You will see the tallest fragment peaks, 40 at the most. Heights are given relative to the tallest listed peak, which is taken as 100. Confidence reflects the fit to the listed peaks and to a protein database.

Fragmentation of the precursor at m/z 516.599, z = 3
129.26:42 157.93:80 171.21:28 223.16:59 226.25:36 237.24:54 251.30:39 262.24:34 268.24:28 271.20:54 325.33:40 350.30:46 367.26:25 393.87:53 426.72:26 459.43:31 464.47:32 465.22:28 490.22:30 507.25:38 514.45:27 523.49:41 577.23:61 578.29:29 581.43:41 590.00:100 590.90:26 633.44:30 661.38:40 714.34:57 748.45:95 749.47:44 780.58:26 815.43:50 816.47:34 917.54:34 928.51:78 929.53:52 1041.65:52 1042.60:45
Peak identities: 262.24 y2 +KD, 577.23 y5 +GEE, 714.34 y6 +H, 815.43 y7 +T, 928.51 y8 +I, 1041.65 y9 +I, 590.00 y10²⁺ +H, 393.87 y10³⁺, 426.72 y11³⁺ +V, 271.20 b2 +[Carbamyl]-NL, 507.25 b4 +VH, 367.26 b6²⁺ +II, 490.22 b4-NH3, 464.47 y12³⁺ or y8²⁺, 578.29 y5+i, 816.47 y7+i, 929.53 y8+i
Candidates, best first:
#1 [Carbamyl]-NLVHIITHGEEKD	85%
Elemental formula: C66H106N20O23
Monoisotopic mass: 1546.7740 Da
Bonds covered: 8 of 12
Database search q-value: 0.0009
Observed mass: 1546.775 Da
Order not shown by the fragments: N1-L2, G9-E11, K12-D13

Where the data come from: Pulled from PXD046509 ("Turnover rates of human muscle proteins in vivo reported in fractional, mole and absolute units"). Origin (species): Homo sapiens. Muscle homogenised in Triton buffer, soluble fraction FASP trypsin digested, spiked with yeast ADH1; nanoLC C18 90 min gradient, data-dependent HCD MS/MS on Orbitrap Fusion. Conditions of this sample: material: vastus lateralis muscle; clinical group: healthy, physically active; treatment: daily deuterium oxide (D2O) intake; time: day 8 of D2O intake. The proteins had been digested by trypsin. For these measurements the instrument was Q Exactive HF and fragmentation was done by HCD. The fragment scans are low resolution (about ±0.5 m/z).